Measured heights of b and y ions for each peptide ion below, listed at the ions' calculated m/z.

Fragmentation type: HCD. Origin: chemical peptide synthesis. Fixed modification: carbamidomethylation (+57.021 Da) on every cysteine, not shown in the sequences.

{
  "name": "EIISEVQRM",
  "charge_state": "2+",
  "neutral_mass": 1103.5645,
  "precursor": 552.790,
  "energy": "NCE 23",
  "peakList": [[150.0583, 3, "y1"], [243.1339, 39, "b2"], [306.1594, 13, "y2"], [356.2180, 11, "b3"], [375.1842, 6, "y6²⁺"], [431.7262, 30, "y7²⁺"], [434.2180, 21, "y3"], [443.2500, 2, "b4"], [478.2640, 3, "b8²⁺"], [488.2682, 1, "y8²⁺"], [533.2864, 31, "y4"], [572.2926, 2, "b5"], [662.3290, 23, "y5"], [671.3610, 2, "b6"], [749.3610, 100, "y6"], [862.4451, 66, "y7"]]
}

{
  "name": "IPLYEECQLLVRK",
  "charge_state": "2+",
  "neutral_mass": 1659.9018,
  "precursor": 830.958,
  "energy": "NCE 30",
  "peakList": [[211.1441, 34, "b2"], [303.2139, 12, "y2"], [324.2282, 11, "b3"], [402.2823, 9, "y3"], [487.2915, 5, "b4"], [515.3664, 7, "y4"], [616.3341, 4, "b5"], [628.4504, 4, "y5"], [669.3477, 14, "y10²⁺"], [725.8898, 9, "y11²⁺"], [756.5090, 5, "y6"], [757.9054, 5, "b12²⁺"], [774.4161, 100, "y12²⁺"], [916.5397, 12, "y7"], [1033.4659, 4, "b8"], [1045.5823, 16, "y8"], [1146.5499, 5, "b9"], [1174.6249, 25, "y9"], [1337.6882, 27, "y10"], [1450.7722, 14, "y11"], [1547.8251, 4, "y12"]]
}

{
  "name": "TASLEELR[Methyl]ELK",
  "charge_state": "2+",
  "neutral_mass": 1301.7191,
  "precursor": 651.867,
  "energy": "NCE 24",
  "peakList": [[147.1128, 26, "y1"], [173.0921, 24, "b2"], [260.1241, 10, "b3"], [260.1969, 47, "y2"], [373.2082, 3, "b4"], [389.2395, 3, "y3"], [502.2508, 5, "b5"], [522.2720, 27, "b9²⁺"], [565.8244, 100, "y9²⁺"], [601.3430, 22, "y10²⁺"], [631.2933, 4, "b6"], [672.4403, 14, "y5"], [801.4828, 21, "y6"], [930.5255, 38, "y7"], [1043.5367, 53, "b9"], [1130.6416, 28, "y9"], [1156.6208, 36, "b10"]]
}